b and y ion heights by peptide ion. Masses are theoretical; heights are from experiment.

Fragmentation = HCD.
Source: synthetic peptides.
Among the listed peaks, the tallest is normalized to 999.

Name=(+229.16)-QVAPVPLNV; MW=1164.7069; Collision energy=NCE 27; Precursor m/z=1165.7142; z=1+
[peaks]
    (232.129 20) [y2]
    (358.229 110) [b1]
    (442.266 260) [y4]
    (457.297 210) [b2]
    (528.334 599) [b3]
    (541.334 10) [y5]
    (625.387 70) [b4]
    (638.387 170) [y6]
    (709.424 90) [y7]
    (724.456 999) [b5]
    (808.493 30) [y8]
    (934.592 110) [b7]
    (1048.635 110) [b8]
END

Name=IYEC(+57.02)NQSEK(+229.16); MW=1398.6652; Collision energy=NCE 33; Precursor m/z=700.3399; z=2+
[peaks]
    (277.155 430) [b2]
    (376.276 539) [y1]
    (406.197 130) [b3]
    (497.745 90) [y6++]
    (505.318 430) [y2]
    (592.350 999) [y3]
    (720.409 280) [y4]
    (808.329 40) [b6]
    (834.452 390) [y5]
    (994.482 300) [y6]
    (1123.525 200) [y7]
END

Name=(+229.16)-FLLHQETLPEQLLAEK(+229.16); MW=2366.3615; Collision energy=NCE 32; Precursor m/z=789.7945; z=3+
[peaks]
    (370.736 91) [b4++]
    (376.276 318) [y1]
    (377.239 15) [b1]
    (434.766 333) [b5++]
    (465.795 15) [y6++]
    (490.323 61) [b2]
    (499.287 530) [b6++]
    (505.318 469) [y2]
    (549.811 923) [b7++]
    (576.355 999) [y3]
    (578.842 272) [y8++]
    (603.407 227) [b3]
    (606.353 363) [b8++]
    (635.384 45) [y9++]
    (654.879 45) [b9++]
    (689.440 787) [y4]
    (719.401 166) [b10++]
    (740.466 288) [b4]
    (783.430 454) [b11++]
    (802.524 318) [y5]
    (839.972 288) [b12++]
    (868.524 76) [b5]
    (896.514 61) [b13++]
    (930.582 151) [y6]
    (932.033 15) [b14++]
    (997.567 91) [b6]
    (1059.625 76) [y7]
    (1098.615 151) [b7]
    (1156.677 848) [y8]
    (1211.699 348) [b8]
    (1269.762 45) [y9]
    (1370.809 30) [y10]
    (1437.794 15) [b10]
    (1499.852 15) [y11]
END

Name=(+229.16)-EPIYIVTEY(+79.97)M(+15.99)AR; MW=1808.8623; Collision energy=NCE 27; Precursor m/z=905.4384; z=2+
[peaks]
    (175.119 100) [y1]
    (359.213 999) [b1]
    (456.266 30) [b2]
    (569.350 110) [b3]
    (636.221 70) [y4]
    (726.336 60) [y11++]
    (732.413 100) [b4]
    (845.497 120) [b5]
    (944.565 150) [b6]
    (965.380 100) [y7]
    (1045.613 30) [b7]
    (1078.464 80) [y8]
    (1174.656 40) [b8]
    (1241.527 60) [y9]
    (1451.664 340) [y11]
END

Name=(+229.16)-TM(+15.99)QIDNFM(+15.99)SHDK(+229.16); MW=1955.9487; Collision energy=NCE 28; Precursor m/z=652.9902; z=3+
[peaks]
    (314.684 666) [y3++]
    (331.218 67) [b1]
    (358.200 599) [y4++]
    (376.276 533) [y1]
    (431.718 400) [y5++]
    (478.253 67) [b2]
    (491.303 866) [y2]
    (505.252 266) [y6++]
    (562.274 999) [y7++]
    (606.312 266) [b3]
    (619.787 133) [y8++]
    (628.362 599) [y3]
    (715.394 799) [y4]
    (719.396 133) [b4]
    (733.834 133) [b10++]
    (791.347 133) [b11++]
    (834.423 466) [b5]
    (862.429 133) [y5]
    (948.466 333) [b6]
    (1095.534 133) [b7]
END

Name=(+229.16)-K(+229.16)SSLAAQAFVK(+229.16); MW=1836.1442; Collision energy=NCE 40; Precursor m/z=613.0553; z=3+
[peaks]
    (294.218 30) [b1++]
    (337.734 80) [b2++]
    (376.276 999) [y1]
    (381.250 629) [b3++]
    (437.792 609) [b4++]
    (473.310 979) [b5++]
    (475.344 629) [y2]
    (508.829 659) [b6++]
    (572.858 859) [b7++]
    (587.428 110) [b1]
    (608.377 440) [b8++]
    (622.413 599) [y3]
    (681.911 90) [b9++]
    (693.450 519) [y4]
    (761.492 130) [b3]
    (821.508 170) [y5]
    (874.576 200) [b4]
    (892.545 150) [y6]
    (945.613 240) [b5]
    (963.582 90) [y7]
    (1016.650 210) [b6]
    (1076.667 40) [y8]
    (1144.709 150) [b7]
    (1215.746 70) [b8]
    (1250.731 40) [y10]
END

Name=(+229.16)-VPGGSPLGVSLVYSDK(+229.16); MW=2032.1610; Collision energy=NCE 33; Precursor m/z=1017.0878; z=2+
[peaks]
    (329.239 999) [b1]
    (376.276 460) [y1]
    (426.291 20) [b2]
    (483.313 30) [b3]
    (491.303 50) [y2]
    (540.334 50) [b4]
    (578.335 150) [y3]
    (627.366 150) [b5]
    (703.908 50) [y11++]
    (741.398 270) [y4]
    (837.503 50) [b7]
    (840.466 120) [y5]
    (852.972 509) [y15++]
    (894.525 40) [b8]
    (953.551 80) [y6]
    (993.593 60) [b9]
    (1040.583 240) [y7]
    (1080.625 30) [b10]
    (1139.651 40) [y8]
    (1193.709 40) [b11]
    (1196.672 130) [y9]
    (1292.778 60) [b12]
    (1309.756 20) [y10]
    (1406.809 150) [y11]
    (1455.841 10) [b13]
    (1493.841 20) [y12]
    (1550.863 30) [y13]
    (1657.900 40) [b15]
    (1704.937 260) [y15]
END

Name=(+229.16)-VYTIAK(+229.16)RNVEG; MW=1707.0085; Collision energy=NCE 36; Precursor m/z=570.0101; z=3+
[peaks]
    (329.239 166) [b1]
    (492.302 83) [b2]
    (567.868 250) [b6++]
    (593.350 333) [b3]
    (608.864 83) [y9++]
    (690.396 500) [y10++]
    (706.434 83) [b4]
    (777.471 999) [b5]
END